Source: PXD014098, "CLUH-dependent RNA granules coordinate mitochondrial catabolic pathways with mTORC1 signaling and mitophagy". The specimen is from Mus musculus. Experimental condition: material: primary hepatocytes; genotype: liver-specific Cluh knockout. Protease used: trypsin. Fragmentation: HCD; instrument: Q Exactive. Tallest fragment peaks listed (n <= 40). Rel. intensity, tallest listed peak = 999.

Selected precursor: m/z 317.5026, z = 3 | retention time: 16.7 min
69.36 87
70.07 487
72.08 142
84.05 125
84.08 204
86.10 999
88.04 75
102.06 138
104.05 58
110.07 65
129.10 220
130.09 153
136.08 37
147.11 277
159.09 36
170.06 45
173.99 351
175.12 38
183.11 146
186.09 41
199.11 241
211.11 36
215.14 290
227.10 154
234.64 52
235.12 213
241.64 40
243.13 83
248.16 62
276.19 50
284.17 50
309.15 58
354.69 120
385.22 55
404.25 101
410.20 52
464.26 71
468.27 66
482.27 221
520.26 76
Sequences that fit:
  LEPEPHTK | 99%
Modifications: none; Precursor mass error: -1.0 ppm; Share of listed intensity explained: 73%; Cleavages seen: 5 of 7; From protein: Syntaxin-18 (Stx18, Q8VDS8); Protein positions: 169-176; Organism: Mus musculus; Neutral mass: 949.486 Da; Stretches of unproven order: L1-E2, P3-E4
Ion assignments:
70.07,imm. P
84.05,imm. E-H2O
84.08,imm. K-NH3
86.10,imm. L/I
102.06,imm. E
110.07,imm. H
129.10,y1-H2O
130.09,y1-NH3
147.11,y1
199.11,internal EP-CO
215.14,a2
227.10,internal EP
235.12,internal PH
241.64,y4(2+)
243.13,b2
248.16,y2
354.69,y6(2+)
385.22,y3
410.20,y7-H2O(2+)
464.26,y4-H2O
482.27,y4